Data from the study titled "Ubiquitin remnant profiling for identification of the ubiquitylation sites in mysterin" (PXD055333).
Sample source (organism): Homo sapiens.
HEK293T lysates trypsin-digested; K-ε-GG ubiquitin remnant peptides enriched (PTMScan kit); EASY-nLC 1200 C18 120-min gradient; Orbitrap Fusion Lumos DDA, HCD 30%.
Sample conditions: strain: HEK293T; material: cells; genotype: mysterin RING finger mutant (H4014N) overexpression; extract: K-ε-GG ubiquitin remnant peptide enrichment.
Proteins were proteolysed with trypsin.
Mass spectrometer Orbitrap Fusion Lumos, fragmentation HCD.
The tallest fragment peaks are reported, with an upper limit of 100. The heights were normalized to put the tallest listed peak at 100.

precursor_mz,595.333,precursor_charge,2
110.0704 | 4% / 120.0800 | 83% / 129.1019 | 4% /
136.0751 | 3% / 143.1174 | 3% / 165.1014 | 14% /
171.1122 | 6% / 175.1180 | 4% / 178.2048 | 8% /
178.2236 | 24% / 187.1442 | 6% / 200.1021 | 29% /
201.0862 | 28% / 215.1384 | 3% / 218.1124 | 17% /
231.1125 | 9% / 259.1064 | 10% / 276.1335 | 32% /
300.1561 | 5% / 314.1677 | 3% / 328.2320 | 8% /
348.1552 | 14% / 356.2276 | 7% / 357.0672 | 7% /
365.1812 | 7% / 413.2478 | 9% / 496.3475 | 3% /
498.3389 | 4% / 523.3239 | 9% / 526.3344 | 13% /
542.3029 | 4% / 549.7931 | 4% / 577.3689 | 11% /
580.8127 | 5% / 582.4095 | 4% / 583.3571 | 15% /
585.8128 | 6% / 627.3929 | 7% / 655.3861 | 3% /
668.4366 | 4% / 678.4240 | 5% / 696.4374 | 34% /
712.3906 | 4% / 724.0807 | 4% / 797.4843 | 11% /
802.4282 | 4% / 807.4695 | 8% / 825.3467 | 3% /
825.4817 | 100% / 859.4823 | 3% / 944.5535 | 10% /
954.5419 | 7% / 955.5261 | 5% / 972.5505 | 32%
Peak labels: 120.0800 = imm(F), 143.1174 = internal LG-CO, 171.1122 = internal LG, 200.1021 = y2-H2O, 201.0862 = y2-NH3, 218.1124 = y2, 276.1335 = internal FQ, 300.1561 = internal GLE, 328.2320 = a2, 348.1552 = y3-NH3, 356.2276 = b2, 365.1812 = y3, 413.2478 = b3, 498.3389 = a4, 526.3344 = b4, 583.3571 = b5, 678.4240 = b6-H2O, 696.4374 = b6, 797.4843 = a7, 807.4695 = b7-H2O, 825.4817 = b7, 944.5535 = a8, 954.5419 = b8-H2O, 955.5261 = b8-NH3, 972.5505 = b8
Plausible peptides:
#1 K[GG]LGLGLEFQA, probability 99%
Modified residues: a diglycine remnant of ubiquitin on K1 | Calculated mass: 1188.6503 Da | Source protein: Non-selective voltage-gated ion channel VDAC1 (VDAC1, P21796) | Organism: Homo sapiens | Observed mass: 1188.651 Da